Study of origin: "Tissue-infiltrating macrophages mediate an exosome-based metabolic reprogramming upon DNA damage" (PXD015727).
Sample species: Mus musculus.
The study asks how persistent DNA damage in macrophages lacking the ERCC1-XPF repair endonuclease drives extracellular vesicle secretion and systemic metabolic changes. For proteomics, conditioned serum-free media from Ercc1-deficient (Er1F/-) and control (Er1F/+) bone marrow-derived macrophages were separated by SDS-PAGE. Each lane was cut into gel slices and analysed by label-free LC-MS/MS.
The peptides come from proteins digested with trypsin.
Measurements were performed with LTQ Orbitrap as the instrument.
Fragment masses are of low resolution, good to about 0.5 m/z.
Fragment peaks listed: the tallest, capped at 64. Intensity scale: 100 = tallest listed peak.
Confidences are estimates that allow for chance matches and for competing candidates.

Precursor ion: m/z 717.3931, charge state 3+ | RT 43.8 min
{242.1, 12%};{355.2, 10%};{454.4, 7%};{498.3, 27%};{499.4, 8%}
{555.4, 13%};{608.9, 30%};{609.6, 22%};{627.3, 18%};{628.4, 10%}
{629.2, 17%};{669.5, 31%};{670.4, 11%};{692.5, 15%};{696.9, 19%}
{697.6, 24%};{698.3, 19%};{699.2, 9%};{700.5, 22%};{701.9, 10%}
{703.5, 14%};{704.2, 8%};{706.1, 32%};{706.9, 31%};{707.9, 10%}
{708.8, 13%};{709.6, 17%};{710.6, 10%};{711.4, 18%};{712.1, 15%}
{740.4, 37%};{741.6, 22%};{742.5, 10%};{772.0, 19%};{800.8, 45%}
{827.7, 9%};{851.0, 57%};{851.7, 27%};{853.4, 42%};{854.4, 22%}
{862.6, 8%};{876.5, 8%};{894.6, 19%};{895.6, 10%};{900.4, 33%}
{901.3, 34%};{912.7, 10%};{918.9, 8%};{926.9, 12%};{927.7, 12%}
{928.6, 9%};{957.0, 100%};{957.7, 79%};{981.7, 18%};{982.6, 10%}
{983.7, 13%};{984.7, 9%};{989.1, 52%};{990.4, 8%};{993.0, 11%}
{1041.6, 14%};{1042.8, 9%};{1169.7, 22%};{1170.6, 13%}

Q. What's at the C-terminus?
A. That is arginine (R).

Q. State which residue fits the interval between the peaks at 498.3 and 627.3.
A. It works out to 129.0, which fits glutamate (E) (residue mass 129.0).

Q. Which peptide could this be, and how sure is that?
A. {"[+42.0106]-AALTRNPQFQKLLEWHR": "high"}

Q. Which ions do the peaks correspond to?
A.
* 498.3 = y3
* 499.4 = y3 13C
* 555.4 = b5 or y8^2+
* 627.3 = y4
* 629.2 = y9^2+
* 669.5 = b6
* 670.4 = b6 13C
* 696.9 = b12-H2O^2+
* 706.1 = b12^2+
* 711.4 = precursor-H2O^3+
* 740.4 = y5
* 853.4 = y6
* 854.4 = y6 13C
* 894.6 = b8
* 895.6 = b8 13C
* 918.9 = y14-NH3^2+
* 926.9 = y14^2+
* 981.7 = y7
* 982.6 = y7 13C
* 983.7 = y15^2+
* 1041.6 = b9
* 1042.8 = b9 13C
* 1169.7 = b10
* 1170.6 = b10 13C

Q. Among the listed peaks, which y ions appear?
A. y3, y4, y5, y6, y7, y9, y14 and y15.

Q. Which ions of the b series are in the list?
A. b6, b8, b9, b10 and b12.